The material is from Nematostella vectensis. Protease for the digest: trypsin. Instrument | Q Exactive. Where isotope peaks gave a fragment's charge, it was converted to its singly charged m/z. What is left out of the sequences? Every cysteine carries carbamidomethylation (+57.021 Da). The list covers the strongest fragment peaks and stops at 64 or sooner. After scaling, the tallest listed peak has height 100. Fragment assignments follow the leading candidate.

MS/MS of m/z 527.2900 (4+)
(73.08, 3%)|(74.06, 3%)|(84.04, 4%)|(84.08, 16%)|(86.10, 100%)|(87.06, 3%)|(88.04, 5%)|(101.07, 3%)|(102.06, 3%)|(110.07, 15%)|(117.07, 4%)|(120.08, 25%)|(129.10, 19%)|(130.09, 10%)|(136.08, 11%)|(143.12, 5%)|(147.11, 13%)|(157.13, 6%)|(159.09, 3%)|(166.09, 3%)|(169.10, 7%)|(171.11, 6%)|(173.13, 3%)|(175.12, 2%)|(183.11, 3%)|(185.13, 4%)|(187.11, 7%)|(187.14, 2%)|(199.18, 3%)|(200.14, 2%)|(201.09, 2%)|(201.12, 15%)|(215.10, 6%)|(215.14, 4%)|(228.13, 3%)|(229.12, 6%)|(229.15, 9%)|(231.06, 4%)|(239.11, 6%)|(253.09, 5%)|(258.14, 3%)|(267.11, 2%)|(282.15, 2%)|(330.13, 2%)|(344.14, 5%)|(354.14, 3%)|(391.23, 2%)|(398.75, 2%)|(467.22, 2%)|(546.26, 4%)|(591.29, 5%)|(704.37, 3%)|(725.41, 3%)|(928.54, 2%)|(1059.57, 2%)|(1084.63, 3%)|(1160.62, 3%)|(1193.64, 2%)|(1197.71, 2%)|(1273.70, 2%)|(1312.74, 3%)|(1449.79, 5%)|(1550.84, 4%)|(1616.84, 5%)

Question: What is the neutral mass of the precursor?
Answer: The m/z less the proton mass (1.00728), all multiplied by 4, is 2105.131 Da.

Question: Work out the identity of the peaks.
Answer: y1++ (74.06) | imm(K-NH3) (84.08) | imm(L/I) (86.10) | imm(N) (87.06) | imm(D) (88.04) | imm(H) (110.07) | imm(F) (120.08) | y1-H2O (129.10) | y1-NH3 (130.09) | int(LG-CO) (143.12) | y1 (147.11) | int(LG) (171.11) | a2 (187.11) | int(LT-CO) (187.14) | int(DI-CO) (201.12) | b2 (215.10) | int(LT) (215.14) | int(GVA) (228.13) | int(DI) (229.12) | int(DD) (231.06) | int(TH) (239.11) | int(HD) (253.09) | b3 (330.13) | int(DDI) (344.14) | int(THD) (354.14) | y3 (391.23) | int(LTHD) (467.22) | y13++ (725.41) | y8 (928.54) | y10 (1084.63) | y11 (1197.71) | y12 (1312.74) | y13 (1449.79) | y14 (1550.84)

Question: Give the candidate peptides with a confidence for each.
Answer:
  VDDILTHDLGVAVRPNPFK (0.99)

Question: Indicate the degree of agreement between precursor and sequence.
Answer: The m/z calculates to 527.2890, so the error is +1.9 ppm.